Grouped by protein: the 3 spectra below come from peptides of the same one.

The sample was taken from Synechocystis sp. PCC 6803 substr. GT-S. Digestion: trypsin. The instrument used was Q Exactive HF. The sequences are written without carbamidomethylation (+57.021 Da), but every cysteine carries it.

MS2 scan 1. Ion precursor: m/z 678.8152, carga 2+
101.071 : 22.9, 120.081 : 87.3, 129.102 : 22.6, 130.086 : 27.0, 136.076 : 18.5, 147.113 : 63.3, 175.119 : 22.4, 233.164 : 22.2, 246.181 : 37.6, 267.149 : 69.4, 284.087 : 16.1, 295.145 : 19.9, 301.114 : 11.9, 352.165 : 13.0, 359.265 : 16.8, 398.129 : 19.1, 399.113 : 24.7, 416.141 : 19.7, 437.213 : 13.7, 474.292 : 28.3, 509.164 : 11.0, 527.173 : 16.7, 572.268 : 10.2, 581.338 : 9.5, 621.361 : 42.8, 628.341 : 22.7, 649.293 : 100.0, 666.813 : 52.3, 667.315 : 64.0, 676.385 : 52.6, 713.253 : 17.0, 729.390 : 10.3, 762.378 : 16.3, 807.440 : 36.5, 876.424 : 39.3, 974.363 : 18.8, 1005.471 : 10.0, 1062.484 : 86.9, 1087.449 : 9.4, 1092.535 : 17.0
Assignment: FFGENLPDFDR
How sure: 0.99
Matched peaks: 175.12 y_1; 437.21 y_3; 649.29 y_5; 762.38 y_6; 876.42 y_7; 1005.47 y_8; 1062.48 y_9; 295.15 b_2; 352.17 b_3; 267.15 a_2; 301.11 int(GEN); 120.08 Imm-F

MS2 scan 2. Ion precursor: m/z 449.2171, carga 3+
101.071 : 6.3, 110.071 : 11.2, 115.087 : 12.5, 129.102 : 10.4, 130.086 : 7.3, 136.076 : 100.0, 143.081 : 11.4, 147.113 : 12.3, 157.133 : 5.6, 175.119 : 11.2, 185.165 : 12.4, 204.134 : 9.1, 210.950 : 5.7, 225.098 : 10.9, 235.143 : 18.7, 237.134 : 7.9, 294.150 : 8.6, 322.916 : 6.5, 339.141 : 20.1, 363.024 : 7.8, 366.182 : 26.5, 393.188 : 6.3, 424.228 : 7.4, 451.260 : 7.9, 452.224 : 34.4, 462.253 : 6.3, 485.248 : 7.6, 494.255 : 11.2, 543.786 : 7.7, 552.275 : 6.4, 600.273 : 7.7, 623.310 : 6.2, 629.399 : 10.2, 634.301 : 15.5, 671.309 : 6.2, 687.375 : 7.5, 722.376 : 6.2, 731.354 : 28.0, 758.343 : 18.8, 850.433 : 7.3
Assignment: SHNLYPGDSLDK
How sure: 0.99
Matched peaks: 147.11 y_1; 462.25 y_4; 634.30 y_6; 731.35 y_7; 366.18 y_7++; 225.10 b_2; 339.14 b_3; 452.22 b_4; 600.27 b_11++; 129.10 y_1-H2O; 130.09 y_1-NH3; 552.28 y_10-H2O++; 424.23 a_4; 110.07 Imm-H; 136.08 Imm-Y

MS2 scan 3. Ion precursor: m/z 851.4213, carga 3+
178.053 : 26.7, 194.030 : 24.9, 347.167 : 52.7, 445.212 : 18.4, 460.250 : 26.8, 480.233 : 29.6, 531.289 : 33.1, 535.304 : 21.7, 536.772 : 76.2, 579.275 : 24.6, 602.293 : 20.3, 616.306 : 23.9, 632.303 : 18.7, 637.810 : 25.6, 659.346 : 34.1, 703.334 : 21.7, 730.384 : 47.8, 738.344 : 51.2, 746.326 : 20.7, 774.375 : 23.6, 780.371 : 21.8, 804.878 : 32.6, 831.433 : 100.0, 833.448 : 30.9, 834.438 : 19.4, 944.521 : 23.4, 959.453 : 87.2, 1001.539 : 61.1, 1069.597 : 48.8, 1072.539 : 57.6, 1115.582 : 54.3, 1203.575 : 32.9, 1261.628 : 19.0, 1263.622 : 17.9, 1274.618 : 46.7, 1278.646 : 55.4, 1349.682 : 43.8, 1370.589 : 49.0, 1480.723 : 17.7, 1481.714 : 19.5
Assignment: RGETTASAGQLMAYNGLTAQALGDR
How sure: 0.99
Matched peaks: 347.17 y_3; 460.25 y_4; 531.29 y_5; 659.35 y_6; 730.38 y_7; 831.43 y_8; 944.52 y_9; 1001.54 y_10; 1115.58 y_11; 1278.65 y_12; 1349.68 y_13; 1480.72 y_14; 616.31 b_6; 703.33 b_7; 774.38 b_8; 959.45 b_10; 480.23 b_10++; 1072.54 b_11; 536.77 b_11++; 1203.58 b_12; 602.29 b_12++; 1274.62 b_13; 637.81 b_13++; 804.88 b_16++; 1261.63 y_12-NH3; 1481.71 y_14 iso1

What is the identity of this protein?
Sll0529 protein (sll0529, Q55517).

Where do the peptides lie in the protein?
FFGENLPDFDR (16-26), SHNLYPGDSLDK (314-325), RGETTASAGQLMAYNGLTAQALGDR (701-725).

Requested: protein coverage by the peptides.
The covered part amounts to 48 of 731 residues (7%).